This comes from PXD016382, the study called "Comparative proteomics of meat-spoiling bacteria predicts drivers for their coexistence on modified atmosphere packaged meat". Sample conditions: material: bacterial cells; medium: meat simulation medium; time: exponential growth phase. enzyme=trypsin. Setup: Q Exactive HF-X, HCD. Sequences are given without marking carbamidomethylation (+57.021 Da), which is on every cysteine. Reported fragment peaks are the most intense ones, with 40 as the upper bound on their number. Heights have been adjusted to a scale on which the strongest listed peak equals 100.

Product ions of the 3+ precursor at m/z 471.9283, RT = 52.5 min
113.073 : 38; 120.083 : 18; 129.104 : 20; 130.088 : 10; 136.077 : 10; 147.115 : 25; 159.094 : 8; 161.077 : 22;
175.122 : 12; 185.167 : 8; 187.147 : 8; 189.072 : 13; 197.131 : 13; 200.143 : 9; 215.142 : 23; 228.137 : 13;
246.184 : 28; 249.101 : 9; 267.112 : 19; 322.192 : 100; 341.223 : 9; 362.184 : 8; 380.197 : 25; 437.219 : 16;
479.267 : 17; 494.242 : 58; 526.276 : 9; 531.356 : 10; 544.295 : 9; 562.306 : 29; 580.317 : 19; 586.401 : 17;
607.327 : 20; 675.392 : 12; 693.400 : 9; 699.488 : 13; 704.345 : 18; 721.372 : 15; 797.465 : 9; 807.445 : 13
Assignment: EHLVTLNLGDFR
Assignment confidence: confident, 99%
PTMs: none | Formula: C63H100N18O19 | Calculated monoisotopic mass: 1412.7412 Da | Error: +15.4 ppm | Cleavages seen: 10 of 11 | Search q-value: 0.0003
Assignments:
  120.083 immonium F
  175.122 y1
  187.147 int TL-28
  197.131 int TL-18
  200.143 int LN-28
  215.142 int TL
  228.137 int LN
  249.101 b2-18
  267.112 b2
  322.192 y2
  341.223 int LNL
  362.184 b3-18
  380.197 b3
  437.219 y3
  479.267 b4
  494.242 y4
  562.306 b5-18
  580.317 b5
  607.327 y5
  675.392 b6-18
  693.400 b6
  704.345 y6-17
  721.372 y6
  807.445 b7